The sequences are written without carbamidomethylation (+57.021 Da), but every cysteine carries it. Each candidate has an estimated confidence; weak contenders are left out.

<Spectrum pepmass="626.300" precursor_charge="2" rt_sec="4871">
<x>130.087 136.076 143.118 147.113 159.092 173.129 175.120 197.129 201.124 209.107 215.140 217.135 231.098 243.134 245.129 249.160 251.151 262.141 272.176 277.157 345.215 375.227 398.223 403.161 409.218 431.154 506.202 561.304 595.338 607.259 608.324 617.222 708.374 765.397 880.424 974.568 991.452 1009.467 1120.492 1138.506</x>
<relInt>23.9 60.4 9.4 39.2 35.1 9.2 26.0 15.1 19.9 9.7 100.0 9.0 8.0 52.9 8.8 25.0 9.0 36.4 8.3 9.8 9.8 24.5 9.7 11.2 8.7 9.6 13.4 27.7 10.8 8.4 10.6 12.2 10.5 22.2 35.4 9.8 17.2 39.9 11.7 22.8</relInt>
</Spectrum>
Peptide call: IEEN[Deamidated]GFWIDK (near certain, 99%)
Modified residues: deamidation on N4 | Formula: C58H82N12O19 | Monoisotopic mass: 1250.5819 Da | Bond coverage: 9 of 9
What each peak is: y1-NH3 at 130.087 | y1 at 147.113 | immonium W at 159.092 | a2 at 215.140 | b2 at 243.134 | y2 at 262.141 | y3 at 375.227 | int(N[Deamidated]GFW) at 506.202 | y4 at 561.304 | y5 at 708.374 | y6 at 765.397 | y7 at 880.424 | y8-H2O at 991.452 | y8 at 1009.467 | y9-H2O at 1120.492 | y9 at 1138.506

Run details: Taxonomy: Bombyx mori. Recorded for this sample: material: whole animal; time: pupa, day 3 post-pupation; stage: pupa. Digestion of the proteins employed trypsin. Spectra were recorded on Orbitrap Exploris 480 using HCD fragmentation.